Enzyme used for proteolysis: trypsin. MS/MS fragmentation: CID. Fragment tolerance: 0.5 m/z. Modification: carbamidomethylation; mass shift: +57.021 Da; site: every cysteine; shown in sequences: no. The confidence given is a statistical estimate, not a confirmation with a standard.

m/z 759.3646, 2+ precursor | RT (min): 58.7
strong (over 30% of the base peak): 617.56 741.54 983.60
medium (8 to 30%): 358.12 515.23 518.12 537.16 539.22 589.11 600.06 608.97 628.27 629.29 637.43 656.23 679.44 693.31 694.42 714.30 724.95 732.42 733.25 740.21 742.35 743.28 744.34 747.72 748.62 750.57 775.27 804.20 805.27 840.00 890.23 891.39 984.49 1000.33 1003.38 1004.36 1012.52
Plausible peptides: {"MLQAALDWACGPGK": "99%"}
Modified residues: only the fixed ones
Formula: C66H104N18O19S2
Theoretical neutral mass: 1516.7167 Da
Neutral mass: 1516.715 Da
Order not fixed by the main ion series: M1-L2, Q3-A5, G11-K14
Peak assignments: 358.12 y(4), 518.12 y(5) +C, 589.11 y(6) +A, 775.27 y(7) +W, 890.23 y(8) +D, 1003.38 y(9) +L, 637.43 y(12)++ +QAA, 515.23 b(5), 628.27 b(6) +L, 1000.33 b(9) +DWA, 1004.36 y(9) iso1